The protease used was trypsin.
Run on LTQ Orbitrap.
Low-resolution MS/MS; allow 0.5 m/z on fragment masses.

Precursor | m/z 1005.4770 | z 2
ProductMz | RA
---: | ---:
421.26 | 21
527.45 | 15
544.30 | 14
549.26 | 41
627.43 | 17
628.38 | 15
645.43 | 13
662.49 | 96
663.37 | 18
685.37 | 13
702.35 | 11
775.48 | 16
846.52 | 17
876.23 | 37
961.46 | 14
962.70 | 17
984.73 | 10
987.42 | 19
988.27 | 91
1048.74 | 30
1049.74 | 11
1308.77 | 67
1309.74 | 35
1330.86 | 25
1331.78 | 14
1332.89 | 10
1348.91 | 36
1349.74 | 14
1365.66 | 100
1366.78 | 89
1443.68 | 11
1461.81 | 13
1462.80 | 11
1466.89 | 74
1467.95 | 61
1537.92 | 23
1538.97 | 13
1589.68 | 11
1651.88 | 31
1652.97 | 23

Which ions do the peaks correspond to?
ion	m/z
y3	421.26
y4	549.26
y5	662.49
y6	775.48
y7	846.52
y8	961.46
y9	1048.74
y11	1308.77
y12	1365.66
y13	1466.89
y14	1537.92
y15	1651.88
y16++	876.23
b5	544.30
b6	645.43
b7	702.35
b9	962.70
b13	1348.91
b14	1461.81
b15	1589.68
b5-NH3	527.45
b6-H2O	627.43
b7-NH3	685.37
b13-H2O	1330.86
b14-H2O	1443.68
y5 isotope	663.37
y11 isotope	1309.74
b13 isotope	1349.74
y12 isotope	1366.78
b14 isotope	1462.80
y13 isotope	1467.95
y14 isotope	1538.97
y15 isotope	1652.97

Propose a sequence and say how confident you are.
C(cam)VVNATGPYSDAILQMDR (firm, 99%)

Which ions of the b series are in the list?
b5, b6, b7, b9, b13, b14 and b15.

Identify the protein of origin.
Glycerol-3-phosphate dehydrogenase, mitochondrial (GUT2, P32191), residues 279 to 296.